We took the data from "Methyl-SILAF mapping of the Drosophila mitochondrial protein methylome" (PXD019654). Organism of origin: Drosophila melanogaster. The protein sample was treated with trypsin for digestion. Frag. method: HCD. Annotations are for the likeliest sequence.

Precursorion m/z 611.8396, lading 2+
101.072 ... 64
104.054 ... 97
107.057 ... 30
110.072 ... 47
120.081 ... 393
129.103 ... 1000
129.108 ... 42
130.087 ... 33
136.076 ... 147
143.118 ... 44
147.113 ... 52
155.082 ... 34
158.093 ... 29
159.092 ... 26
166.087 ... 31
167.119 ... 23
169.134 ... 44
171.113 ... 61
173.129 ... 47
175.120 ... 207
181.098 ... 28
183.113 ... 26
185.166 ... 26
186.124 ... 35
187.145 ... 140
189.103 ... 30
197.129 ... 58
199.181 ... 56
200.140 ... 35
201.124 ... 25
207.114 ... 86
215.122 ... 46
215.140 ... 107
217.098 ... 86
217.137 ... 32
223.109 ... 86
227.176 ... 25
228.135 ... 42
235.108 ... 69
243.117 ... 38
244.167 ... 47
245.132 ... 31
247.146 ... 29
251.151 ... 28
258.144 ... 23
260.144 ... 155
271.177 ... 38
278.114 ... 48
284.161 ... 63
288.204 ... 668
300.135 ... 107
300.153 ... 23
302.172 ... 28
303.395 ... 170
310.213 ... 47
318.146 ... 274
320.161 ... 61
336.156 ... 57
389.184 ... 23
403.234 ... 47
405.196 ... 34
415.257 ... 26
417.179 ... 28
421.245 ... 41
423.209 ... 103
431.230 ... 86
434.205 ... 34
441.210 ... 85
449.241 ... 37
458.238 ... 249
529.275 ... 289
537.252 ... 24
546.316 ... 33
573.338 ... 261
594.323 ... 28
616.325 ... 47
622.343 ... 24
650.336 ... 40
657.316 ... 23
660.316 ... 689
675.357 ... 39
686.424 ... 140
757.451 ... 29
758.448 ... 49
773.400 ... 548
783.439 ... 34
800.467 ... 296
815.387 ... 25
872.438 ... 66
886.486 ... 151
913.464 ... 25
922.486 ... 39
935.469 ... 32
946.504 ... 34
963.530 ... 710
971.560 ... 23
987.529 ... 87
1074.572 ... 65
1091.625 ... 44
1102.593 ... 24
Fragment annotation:
175.120 → y(1) +R
288.204 → y(2) +L
403.234 → y(3) +D
573.338 → y(5) +GL
686.424 → y(6) +L
800.467 → y(7) +N
963.530 → y(8) +Y
1091.625 → y(9) +K
546.316 → y(9)++
260.144 → b(2) +MK
423.209 → b(3) +Y
537.252 → b(4) +N
650.336 → b(5) +L
935.469 → b(8) +GLD
158.093 → y(1)-NH3
271.177 → y(2)-NH3
783.439 → y(7)-NH3
946.504 → y(8)-NH3
243.117 → b(2)-NH3
405.196 → b(3)-H2O
622.343 → a(5)
104.054 → imm. M
136.076 → imm. Y
Top hit: MKYNLGLDLR (confidence 99%)
Modifications: none
Taxon: Drosophila melanogaster
Termini: one end was not made by the enzyme